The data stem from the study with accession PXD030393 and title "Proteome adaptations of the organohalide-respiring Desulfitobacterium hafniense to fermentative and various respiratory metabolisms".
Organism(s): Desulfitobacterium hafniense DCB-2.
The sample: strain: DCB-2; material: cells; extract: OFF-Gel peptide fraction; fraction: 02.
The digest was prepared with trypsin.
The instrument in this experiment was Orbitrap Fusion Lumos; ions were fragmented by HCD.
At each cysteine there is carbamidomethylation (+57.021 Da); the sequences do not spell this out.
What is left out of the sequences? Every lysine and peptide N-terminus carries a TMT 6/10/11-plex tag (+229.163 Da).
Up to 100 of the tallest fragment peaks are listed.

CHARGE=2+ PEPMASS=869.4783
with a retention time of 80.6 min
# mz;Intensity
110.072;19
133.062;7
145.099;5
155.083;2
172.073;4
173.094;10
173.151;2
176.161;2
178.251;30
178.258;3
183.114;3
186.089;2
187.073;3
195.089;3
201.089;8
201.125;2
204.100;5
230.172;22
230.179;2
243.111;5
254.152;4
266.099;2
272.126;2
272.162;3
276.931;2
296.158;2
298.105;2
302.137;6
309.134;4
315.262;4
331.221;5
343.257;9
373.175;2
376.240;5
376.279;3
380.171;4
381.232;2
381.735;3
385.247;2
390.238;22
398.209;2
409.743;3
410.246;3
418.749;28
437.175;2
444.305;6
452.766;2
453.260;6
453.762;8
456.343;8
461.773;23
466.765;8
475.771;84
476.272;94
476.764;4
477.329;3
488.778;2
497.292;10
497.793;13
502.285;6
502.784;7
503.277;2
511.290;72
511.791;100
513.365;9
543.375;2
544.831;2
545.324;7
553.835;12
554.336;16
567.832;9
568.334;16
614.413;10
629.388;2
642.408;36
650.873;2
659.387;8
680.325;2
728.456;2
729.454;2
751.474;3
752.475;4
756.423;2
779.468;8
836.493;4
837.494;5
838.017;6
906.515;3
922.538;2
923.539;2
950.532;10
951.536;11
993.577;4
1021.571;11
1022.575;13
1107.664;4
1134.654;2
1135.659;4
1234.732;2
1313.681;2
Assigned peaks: 110.07: imm(H); 133.06: y(1); 186.09: y(2)-H2O; 187.07: y(2)-NH3; 204.10: y(2); 230.17: cleaved tag; 243.11: GNA internal; 254.15: VTA-H2O internal; 272.13: AEA internal; 272.16: VTA internal; 302.14: TAE internal; 309.13: HGN internal; 315.26: a(1); 343.26: b(1); 373.18: TAEA internal; 380.17: HGNA internal; 385.25: AIVT internal; 456.34: b(2); 466.77: b(7)-H2O^2+; 475.77: b(7)^2+; 476.27: b(7)^2+ iso1; 502.29: b(8)-H2O^2+; 502.78: b(8)-H2O^2+ iso1; 511.29: b(8)^2+; 513.37: b(3); 567.83: b(9)^2+; 614.41: a(4); 642.41: b(4); 751.47: a(5); 779.47: b(5); 836.49: b(6); 922.54: a(7); 923.54: a(7) iso1; 950.53: b(7); 951.54: b(7) iso1; 993.58: a(8); 1021.57: b(8); 1022.58: b(8) iso1; 1134.65: b(9)
Interpretation: LIGEHGNAIVTAEAN (near certain)
Modifications: only the fixed ones; Calculated mass: 1736.9260 Da; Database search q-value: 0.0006; Species: Desulfitobacterium hafniense; Peptide ends: one end was not made by the enzyme; Order taken from the database: V10-E13